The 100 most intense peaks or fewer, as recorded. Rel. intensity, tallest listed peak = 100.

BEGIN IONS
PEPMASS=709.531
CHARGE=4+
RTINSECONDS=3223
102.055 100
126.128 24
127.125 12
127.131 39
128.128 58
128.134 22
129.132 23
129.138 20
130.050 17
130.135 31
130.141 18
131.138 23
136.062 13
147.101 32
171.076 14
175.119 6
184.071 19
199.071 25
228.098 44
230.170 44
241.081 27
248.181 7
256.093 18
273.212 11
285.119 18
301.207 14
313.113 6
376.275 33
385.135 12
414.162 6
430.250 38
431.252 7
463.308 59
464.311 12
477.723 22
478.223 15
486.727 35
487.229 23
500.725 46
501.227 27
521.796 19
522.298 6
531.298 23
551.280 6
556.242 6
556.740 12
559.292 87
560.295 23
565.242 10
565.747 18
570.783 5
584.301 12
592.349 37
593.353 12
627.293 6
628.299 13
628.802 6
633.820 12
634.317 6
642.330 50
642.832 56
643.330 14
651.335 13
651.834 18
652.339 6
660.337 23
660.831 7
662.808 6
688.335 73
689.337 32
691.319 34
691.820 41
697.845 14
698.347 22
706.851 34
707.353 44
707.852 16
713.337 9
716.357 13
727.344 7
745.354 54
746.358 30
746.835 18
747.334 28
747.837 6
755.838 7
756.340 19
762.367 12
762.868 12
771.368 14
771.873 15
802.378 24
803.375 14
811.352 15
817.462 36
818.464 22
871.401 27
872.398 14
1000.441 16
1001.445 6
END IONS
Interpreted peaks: y1 = 376.275; y2 = 463.308; y3 = 592.349; y5 = 817.462; y7²⁺ = 570.783; y8²⁺ = 628.299; b1 = 301.207; b2 = 430.250; b3 = 559.292; b4 = 688.335; b5 = 745.354; b6 = 802.378; y7-H3PO4²⁺ = 521.796; y9-H3PO4²⁺ = 662.808; y10-H3PO4²⁺ = 691.319; y11-H3PO4²⁺ = 755.838; b5-H2O = 727.344; b7-H3PO4 = 871.401; b8-H3PO4 = 1000.441; a1 = 273.212; a3 = 531.298; a4 = 660.337; imm E = 102.055; intact tag = 230.170; reporter ion = 126.128; reporter ion = 127.125; reporter ion = 127.131; reporter ion = 128.128; reporter ion = 128.134; reporter ion = 129.132; reporter ion = 129.138; reporter ion = 130.135; reporter ion = 130.141; reporter ion = 131.138; b2 iso1 = 431.252; y2 iso1 = 464.311; y7-H3PO4²⁺ iso1 = 522.298; b3 iso1 = 560.295; y3 iso1 = 593.353; y8²⁺ iso1 = 628.802; b4 iso1 = 689.337; y10-H3PO4²⁺ iso1 = 691.820; b5 iso1 = 746.358; b6 iso1 = 803.375; y5 iso1 = 818.464; b7-H3PO4 iso1 = 872.398; b8-H3PO4 iso1 = 1001.445
Candidate peptides:
1. [TMT6plex]-AEEEGGS[Phospho]EEEGS[Phospho]DRS[Phospho]PQESK[TMT6plex] (0.98)
Mods: a TMT 6/10/11-plex tag on the N-terminus, phosphorylation on S7, phosphorylation on S12, phosphorylation on S15 and a TMT 6/10/11-plex tag on K20 | Calculated monoisotopic mass: 2834.0976 Da | Matched intensity: 57% | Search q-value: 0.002 | Source protein: Neurofilament medium polypeptide (Nefm, P08553) | Taxon: Mus musculus | Neutral mass: 2834.095 Da

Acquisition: The sample derives from Mus musculus. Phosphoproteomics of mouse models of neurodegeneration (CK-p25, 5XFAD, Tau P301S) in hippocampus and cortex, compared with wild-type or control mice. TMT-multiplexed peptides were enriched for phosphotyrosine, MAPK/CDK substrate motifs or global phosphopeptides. Experimental condition: method: TMT labelled, phosphopeptide enrichment, LC-MS/MS. Digest: trypsin. Which fragmentation method? HCD.